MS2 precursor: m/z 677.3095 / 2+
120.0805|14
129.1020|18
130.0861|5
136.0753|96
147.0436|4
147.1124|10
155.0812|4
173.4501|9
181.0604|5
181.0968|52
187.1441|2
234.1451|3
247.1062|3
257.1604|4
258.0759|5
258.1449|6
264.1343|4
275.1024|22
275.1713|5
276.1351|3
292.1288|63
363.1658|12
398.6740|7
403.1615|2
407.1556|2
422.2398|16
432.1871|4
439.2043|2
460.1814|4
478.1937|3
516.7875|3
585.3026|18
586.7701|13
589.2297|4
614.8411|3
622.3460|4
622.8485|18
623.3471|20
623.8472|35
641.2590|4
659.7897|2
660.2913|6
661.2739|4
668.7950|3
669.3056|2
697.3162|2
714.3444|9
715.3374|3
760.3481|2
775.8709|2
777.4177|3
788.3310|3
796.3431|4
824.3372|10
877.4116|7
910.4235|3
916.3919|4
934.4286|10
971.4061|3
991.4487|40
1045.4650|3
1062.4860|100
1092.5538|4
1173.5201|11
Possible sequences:
* YQAGGYEYFQK (confidence 99%)
Modified residues: none; Elemental formula: C64H84N14O19; Precursor mass error: +0.5 ppm; Cleavages seen: 9 of 10; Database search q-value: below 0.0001; Protein match: ribose-phosphate diphosphokinase (prs, C0D0R2); Organism: [Clostridium] asparagiforme; Residues the ladder does not order: Y1-Q2
Peak annotations: 120.0805 -> imm(F) | 129.1020 -> y1-18 | 130.0861 -> y1-17 | 136.0753 -> imm(Y) | 147.1124 -> y1 | 257.1604 -> y2-18 | 258.1449 -> y2-17 | 264.1343 -> a2 | 275.1024 -> b2-17 | 275.1713 -> y2 | 276.1351 -> internal-FQ | 292.1288 -> b2 | 363.1658 -> b3 | 403.1615 -> b4-17 | 407.1556 -> internal-GGYE | 422.2398 -> y3 | 439.2043 -> y6^2 | 460.1814 -> b5-17 | 585.3026 -> y4 | 586.7701 -> y10-18^2 | 668.7950 -> p-17^2 | 697.3162 -> y5-17 | 714.3444 -> y5 | 877.4116 -> y6 | 934.4286 -> y7 | 991.4487 -> y8 | 1045.4650 -> y9-17 | 1062.4860 -> y9 | 1173.5201 -> y10-17

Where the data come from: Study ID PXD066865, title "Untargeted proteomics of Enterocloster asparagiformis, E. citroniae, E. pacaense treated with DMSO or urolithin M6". Digest: trypsin. The peptides were measured on Orbitrap Fusion.